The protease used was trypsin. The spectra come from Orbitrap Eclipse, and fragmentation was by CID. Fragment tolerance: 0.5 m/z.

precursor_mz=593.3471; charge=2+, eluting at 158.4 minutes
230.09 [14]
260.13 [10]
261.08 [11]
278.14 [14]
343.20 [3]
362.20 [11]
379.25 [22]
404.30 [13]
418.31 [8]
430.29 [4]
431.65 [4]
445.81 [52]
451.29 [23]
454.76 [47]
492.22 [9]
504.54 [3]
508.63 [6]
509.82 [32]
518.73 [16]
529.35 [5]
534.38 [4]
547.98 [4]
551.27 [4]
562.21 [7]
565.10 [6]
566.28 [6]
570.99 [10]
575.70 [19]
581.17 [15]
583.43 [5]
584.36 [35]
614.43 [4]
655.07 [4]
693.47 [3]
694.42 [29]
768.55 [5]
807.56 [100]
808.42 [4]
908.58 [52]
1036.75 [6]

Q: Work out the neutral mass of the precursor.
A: Result 1184.680 Da; calc: (m/z − 1.00728) × 2.

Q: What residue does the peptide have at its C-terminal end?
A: Methionine, i.e. M.

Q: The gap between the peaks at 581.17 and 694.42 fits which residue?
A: Gap: 113.25 | Match: leucine or isoleucine (L/I) | Residue mass: 113.08

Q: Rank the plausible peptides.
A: (tmtpro)-LYLLTQM
Assignment confidence: 99%

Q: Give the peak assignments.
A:
807.56 b4
908.58 b5
584.36 precursor-H2O^2
694.42 b3
379.25 y3
581.17 b2
278.14 y2
362.20 y3-NH3
261.08 y2-NH3
260.13 y2-H2O
492.22 y4
418.31 b1
1036.75 b6
768.55 y6
808.42 b4 M+1

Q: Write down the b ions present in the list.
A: b1, b2, b3, b4, b5 and b6.

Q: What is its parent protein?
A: TRPM8 channel-associated factor 1 (TCAF1, Q9Y4C2), residues 913 to 919.

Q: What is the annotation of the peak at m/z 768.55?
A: The peak at m/z 768.55 is assigned to y6, which represents the last 6 residues (YLLTQM), charge 1+.

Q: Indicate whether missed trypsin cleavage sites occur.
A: No.